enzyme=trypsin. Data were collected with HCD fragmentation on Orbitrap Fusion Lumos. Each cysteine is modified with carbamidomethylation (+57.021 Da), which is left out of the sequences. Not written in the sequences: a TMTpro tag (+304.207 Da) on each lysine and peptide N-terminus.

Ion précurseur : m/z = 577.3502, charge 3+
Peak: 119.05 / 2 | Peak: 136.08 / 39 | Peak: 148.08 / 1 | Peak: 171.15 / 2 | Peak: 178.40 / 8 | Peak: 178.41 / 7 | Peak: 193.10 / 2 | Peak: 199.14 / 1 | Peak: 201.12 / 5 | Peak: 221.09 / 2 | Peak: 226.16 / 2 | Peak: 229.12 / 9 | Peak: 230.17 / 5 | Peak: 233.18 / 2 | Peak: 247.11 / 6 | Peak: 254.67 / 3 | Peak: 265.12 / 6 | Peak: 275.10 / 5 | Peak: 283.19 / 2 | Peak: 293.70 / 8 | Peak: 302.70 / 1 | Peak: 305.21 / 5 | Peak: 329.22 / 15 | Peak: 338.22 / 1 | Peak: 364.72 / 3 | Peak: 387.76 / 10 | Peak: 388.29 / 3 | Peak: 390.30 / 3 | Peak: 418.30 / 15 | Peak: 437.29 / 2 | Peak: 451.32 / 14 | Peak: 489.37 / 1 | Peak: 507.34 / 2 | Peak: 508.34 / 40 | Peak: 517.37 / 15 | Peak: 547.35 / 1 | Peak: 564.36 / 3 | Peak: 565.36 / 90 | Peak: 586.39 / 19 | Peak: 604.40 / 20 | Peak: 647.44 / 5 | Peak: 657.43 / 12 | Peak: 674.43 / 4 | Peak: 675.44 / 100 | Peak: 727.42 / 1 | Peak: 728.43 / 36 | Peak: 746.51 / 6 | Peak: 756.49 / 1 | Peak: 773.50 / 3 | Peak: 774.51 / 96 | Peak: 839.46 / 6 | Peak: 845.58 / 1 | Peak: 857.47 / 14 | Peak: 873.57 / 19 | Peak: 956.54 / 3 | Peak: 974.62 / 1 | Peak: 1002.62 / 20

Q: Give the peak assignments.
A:
  451.32 y1
  226.16 y1++
  508.34 y2
  254.67 y2++
  565.36 y3
  283.19 y3++
  728.43 y4
  364.72 y4++
  857.47 y5
  956.54 y6
  418.30 b1
  517.37 b2
  604.40 b3
  675.44 b4
  774.51 b5
  873.57 b6
  1002.62 b7
  547.35 y3-H2O
  839.46 y5-H2O
  586.39 b3-H2O
  657.43 b4-H2O
  756.49 b5-H2O
  390.30 a1
  489.37 a2
  647.44 a4
  746.51 a5
  845.58 a6
  974.62 a7
  171.15 internal-VV-CO
  193.10 internal-YG-CO
  199.14 internal-VV
  201.12 internal-VE-CO
  221.09 internal-YG
  229.12 internal-VE
  136.08 immonium Y
  305.21 tag ion

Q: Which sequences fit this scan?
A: LVSAVVEYGGK (secure)

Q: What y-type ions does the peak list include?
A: y1, y2, y3, y4, y5 and y6.

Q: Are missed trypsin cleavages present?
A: None were missed.